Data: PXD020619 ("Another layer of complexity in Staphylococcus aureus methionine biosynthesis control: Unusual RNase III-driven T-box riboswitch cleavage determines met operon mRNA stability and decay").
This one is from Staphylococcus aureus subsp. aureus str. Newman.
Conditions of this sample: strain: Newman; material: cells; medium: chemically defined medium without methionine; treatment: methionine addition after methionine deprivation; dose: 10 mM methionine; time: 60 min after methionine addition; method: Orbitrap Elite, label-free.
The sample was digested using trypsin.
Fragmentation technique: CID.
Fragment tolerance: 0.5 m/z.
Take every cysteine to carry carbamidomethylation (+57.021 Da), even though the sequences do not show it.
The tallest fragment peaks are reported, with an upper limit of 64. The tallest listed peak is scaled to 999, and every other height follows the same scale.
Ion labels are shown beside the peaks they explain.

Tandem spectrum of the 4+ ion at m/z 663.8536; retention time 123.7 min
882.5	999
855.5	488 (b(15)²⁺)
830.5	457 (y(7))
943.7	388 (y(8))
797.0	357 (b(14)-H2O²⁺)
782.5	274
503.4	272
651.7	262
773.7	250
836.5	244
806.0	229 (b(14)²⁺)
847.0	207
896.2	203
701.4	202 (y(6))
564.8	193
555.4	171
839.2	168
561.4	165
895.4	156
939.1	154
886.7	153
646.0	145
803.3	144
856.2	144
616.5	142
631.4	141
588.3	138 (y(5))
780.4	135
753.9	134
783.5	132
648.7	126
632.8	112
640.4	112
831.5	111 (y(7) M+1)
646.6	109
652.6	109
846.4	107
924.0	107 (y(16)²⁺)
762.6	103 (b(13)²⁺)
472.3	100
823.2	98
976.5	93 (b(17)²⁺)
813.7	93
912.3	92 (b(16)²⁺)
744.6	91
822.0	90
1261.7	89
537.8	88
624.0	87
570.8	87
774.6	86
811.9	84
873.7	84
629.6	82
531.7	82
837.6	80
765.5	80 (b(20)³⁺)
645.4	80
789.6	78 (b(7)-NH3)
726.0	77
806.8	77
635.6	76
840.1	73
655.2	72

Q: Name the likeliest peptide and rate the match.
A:
1. ANHEQIIEAIKEM[Oxidation]SVLELNDLVK	0.99

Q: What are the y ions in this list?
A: y5, y6, y7, y8 and y16.

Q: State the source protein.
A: Large ribosomal subunit protein bL12 (rplL, A6QEJ2), residues 2 to 24.

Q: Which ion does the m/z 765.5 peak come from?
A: m/z: 765.5 | Ion: b(20)³⁺ | Description: the first 20 residues (ANHEQIIEAIKEMSVLELND), charge 3+

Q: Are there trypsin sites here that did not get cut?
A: The enzyme failed to cut after K11, giving a count of 1.